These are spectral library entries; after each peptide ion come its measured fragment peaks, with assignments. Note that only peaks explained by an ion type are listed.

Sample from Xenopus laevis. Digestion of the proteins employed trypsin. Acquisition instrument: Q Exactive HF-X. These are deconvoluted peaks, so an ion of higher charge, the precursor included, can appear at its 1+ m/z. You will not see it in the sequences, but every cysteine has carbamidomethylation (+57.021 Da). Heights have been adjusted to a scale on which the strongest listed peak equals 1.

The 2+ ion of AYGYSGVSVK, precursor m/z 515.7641
129.103/0.121 "y1-H2O+"
130.087/0.045 "y1-NH3+"
136.076/1.000 "Imm-Y"
147.113/0.129 "y1+"
159.113/0.012 "internal VS-CO"
187.108/0.012 "internal VS"
193.098/0.063 "internal YG-CO"
207.113/0.869 "a2+"
221.093/0.037 "internal YG"
235.108/0.168 "b2+"
244.129/0.021 "internal SGV"
246.181/0.048 "y2+"
292.130/0.076 "b3+"
308.124/0.020 "internal GYS"
331.161/0.014 "internal SGVS"
333.213/0.167 "y3+"
365.145/0.020 "internal GYSG"
432.282/0.021 "y4+"
489.304/0.068 "y5+"
558.325/0.019 "y6-H2O+"
576.336/0.236 "y6+"
739.399/0.109 "y7+"
778.411/0.029 "y8-H2O+"
785.341/0.011 "b8+"
796.420/0.740 "y8+"
959.483/0.034 "y9+"
Conf.: almost certain

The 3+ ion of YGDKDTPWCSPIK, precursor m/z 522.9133
129.102/0.452 "y1-H2O+"
130.086/0.137 "y1-NH3+"
136.076/1.000 "Imm-Y"
147.113/0.308 "y1+"
159.092/0.148 "Imm-W"
260.196/0.080 "y2+"
357.249/0.213 "y3+"
444.225/0.072 "y7++"
444.282/0.101 "y4+"
604.313/0.306 "y5+"
680.289/0.128 "b6+"
790.388/0.106 "y6+"
887.446/0.198 "y7+"
1103.521/0.061 "y9+"
Conf.: almost certain

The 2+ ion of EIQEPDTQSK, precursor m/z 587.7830
101.071/0.276 "Imm-Q"
102.055/0.041 "a1+"
129.102/0.239 "y1-H2O+"
130.086/0.063 "y1-NH3+"
147.112/0.125 "y1+"
212.103/0.018 "internal TQ-H2O"
213.086/0.065 "internal PD"
215.139/0.474 "a2+"
217.082/0.019 "internal DT"
225.123/0.161 "b2-H2O+"
230.113/0.087 "internal TQ"
234.145/0.070 "y2+"
240.097/0.064 "internal QE-H2O"
242.150/0.031 "internal IQ"
243.133/0.066 "b2+"
258.108/0.108 "internal QE"
314.134/0.020 "internal PDT"
353.181/0.164 "b3-H2O+"
362.204/0.042 "y3+"
371.191/0.046 "b3+"
442.194/0.050 "internal PDTQ"
463.251/0.158 "y4+"
482.223/0.030 "b4-H2O+"
529.224/0.020 "internal PDTQS"
578.279/0.055 "y5+"
657.318/0.049 "y6-H2O+"
675.329/1.000 "y6+"
786.363/0.137 "y7-H2O+"
804.371/0.202 "y7+"
914.419/0.194 "y8-H2O+"
915.402/0.159 "y8-NH3+"
932.426/0.069 "y8+"
Conf.: almost certain

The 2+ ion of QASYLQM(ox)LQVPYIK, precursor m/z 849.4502
101.071/0.057 "a1+"
129.103/0.243 "y1-H2O+"
136.076/0.366 "Imm-Y"
147.113/0.097 "y1+"
172.108/0.172 "a2+"
200.103/0.165 "b2+"
233.130/0.106 "internal PY-CO"
242.150/0.083 "internal LQ"
260.198/0.111 "y2+"
261.124/0.181 "internal PY"
269.125/0.147 "b3-H2O+"
287.136/0.046 "b3+"
374.208/0.067 "internal PYI"
389.185/0.088 "internal LQM(ox)"
432.189/0.046 "b4-H2O+"
433.171/0.093 "b4-NH3+"
520.315/1.000 "y4+"
619.381/0.133 "y5+"
860.529/0.089 "y7+"
933.445/0.043 "b8-H2O+"
943.567/0.081 "y8-CH4SO+"
1071.624/0.070 "y9-CH4SO+"
1135.616/0.087 "y9+"
1248.698/0.065 "y10+"
Conf.: almost certain